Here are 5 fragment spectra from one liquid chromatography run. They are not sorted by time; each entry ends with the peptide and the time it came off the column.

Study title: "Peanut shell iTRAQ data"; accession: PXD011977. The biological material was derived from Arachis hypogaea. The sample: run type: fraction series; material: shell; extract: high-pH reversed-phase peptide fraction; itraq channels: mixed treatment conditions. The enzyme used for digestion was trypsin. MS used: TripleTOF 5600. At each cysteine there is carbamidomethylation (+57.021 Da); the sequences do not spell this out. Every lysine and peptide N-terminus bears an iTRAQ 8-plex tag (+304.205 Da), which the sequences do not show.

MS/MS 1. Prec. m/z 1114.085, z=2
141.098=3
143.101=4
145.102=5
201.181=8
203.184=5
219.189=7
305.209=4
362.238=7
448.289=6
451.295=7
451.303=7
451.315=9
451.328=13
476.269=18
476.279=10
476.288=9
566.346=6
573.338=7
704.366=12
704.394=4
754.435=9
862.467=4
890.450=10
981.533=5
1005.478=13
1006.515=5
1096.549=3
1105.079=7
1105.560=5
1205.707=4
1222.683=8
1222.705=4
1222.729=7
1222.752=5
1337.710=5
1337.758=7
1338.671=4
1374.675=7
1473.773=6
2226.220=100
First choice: GNPMWN(deam)QLQVSTDK
Confidence in the match: very strong, 99%
Marked peaks: 1005.48 b6 | 704.37 b4 | 890.45 b5 | 476.28 b2 | 451.32 y1 | 754.44 y4 | 573.34 b3 | 362.24 b1 | 1105.08 parent-H2O(2+) | 1374.68 b9 | 1473.77 b10 | 448.29 a2 | 566.35 y2 | 981.53 y6 | 1105.56 parent-NH3(2+) | 1337.71 y9 | 1222.71 y8
Recorded at 22.5 min

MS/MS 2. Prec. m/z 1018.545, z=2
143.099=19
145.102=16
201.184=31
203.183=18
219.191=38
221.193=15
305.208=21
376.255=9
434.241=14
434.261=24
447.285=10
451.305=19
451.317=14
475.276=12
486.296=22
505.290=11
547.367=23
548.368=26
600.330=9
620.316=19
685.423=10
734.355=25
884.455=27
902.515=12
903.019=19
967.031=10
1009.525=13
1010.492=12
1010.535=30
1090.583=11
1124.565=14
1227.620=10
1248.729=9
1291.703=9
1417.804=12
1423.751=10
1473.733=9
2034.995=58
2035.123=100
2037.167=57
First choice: EAN(deam)NLYNLNSFK
Confidence in the match: very strong, 98%
Marked peaks: 734.36 b4 | 434.26 b1 | 620.32 b3 | 451.32 y1 | 1124.57 b7 | 1009.53 parent-H2O(2+) | 1010.49 b6 | 505.29 b2 | 685.42 y3
Recorded at 28.1 min

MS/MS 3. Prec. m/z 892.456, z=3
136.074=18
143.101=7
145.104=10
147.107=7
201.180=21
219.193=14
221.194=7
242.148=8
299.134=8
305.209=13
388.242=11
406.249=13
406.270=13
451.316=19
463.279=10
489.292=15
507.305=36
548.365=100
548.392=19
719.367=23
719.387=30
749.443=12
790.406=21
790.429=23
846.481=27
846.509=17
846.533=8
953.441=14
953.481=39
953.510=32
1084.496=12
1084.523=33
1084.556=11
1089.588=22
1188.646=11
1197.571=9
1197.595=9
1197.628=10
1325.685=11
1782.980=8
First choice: TTPN(deam)AYMLQQFDNPSNPK
Confidence in the match: very strong, 98%
Marked peaks: 548.37 y2 | 953.48 b6 | 507.31 b2 | 1084.52 b7 | 719.39 b4 | 790.43 b5 | 451.32 y1 | 136.07 imm. Y | 846.51 y5 | 489.29 b2-H2O | 305.21 cleaved tag | 749.44 y4 | 1325.69 b9 | 1197.63 b8 | 299.13 internal NPS | 242.15 internal LQ
Recorded at 27.6 min

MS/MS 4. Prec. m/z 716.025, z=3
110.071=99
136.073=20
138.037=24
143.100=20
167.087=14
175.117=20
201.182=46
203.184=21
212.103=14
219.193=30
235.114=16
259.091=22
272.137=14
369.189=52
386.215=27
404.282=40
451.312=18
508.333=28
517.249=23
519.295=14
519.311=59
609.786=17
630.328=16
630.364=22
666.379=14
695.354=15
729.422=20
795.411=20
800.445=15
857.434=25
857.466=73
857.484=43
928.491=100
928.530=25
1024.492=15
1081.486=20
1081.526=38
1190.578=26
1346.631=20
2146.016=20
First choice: VDFEGN(deam)GGHAGAVLMPNR
Confidence in the match: strong, 90%
Marked peaks: 928.49 y9 | 110.07 imm. H | 857.47 y8 | 519.31 b2 | 369.19 y3-NH3 | 404.28 b1 | 1081.53 b8 | 386.22 y3 | 517.25 y4 | 795.41 b4 | 175.12 y1 | 729.42 y6 | 1346.63 b11 | 609.79 b9(2+) | 630.33 y5 | 800.45 y7 | 1024.49 b7 | 272.14 y2-NH3 | 212.10 internal PN | 666.38 b3
Recorded at 21.7 min

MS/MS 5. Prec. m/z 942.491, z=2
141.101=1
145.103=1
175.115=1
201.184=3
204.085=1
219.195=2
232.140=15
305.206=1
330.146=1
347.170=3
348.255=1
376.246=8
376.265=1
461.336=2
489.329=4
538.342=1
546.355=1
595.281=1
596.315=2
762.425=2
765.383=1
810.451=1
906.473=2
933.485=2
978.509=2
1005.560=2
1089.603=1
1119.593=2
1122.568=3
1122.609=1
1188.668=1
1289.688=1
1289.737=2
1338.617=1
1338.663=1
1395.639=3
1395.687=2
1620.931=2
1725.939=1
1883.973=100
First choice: ALGSESGVNAVFTN(deam)GR
Confidence in the match: very strong, 99%
Marked peaks: 1883.97 parent | 232.14 y2 | 376.25 b1 | 489.33 b2 | 1395.64 y14 | 347.17 y3 | 1122.57 y11 | 762.43 b5 | 978.51 y9 | 461.34 a2 | 1119.59 b9 | 933.49 parent-H2O(2+) | 1005.56 b8 | 906.47 b7 | 1338.62 y13 | 348.26 a1 | 546.36 b3 | 175.12 y1 | 1289.69 b11 | 595.28 y5 | 330.15 y3-NH3 | 765.38 y7
Recorded at 22.2 min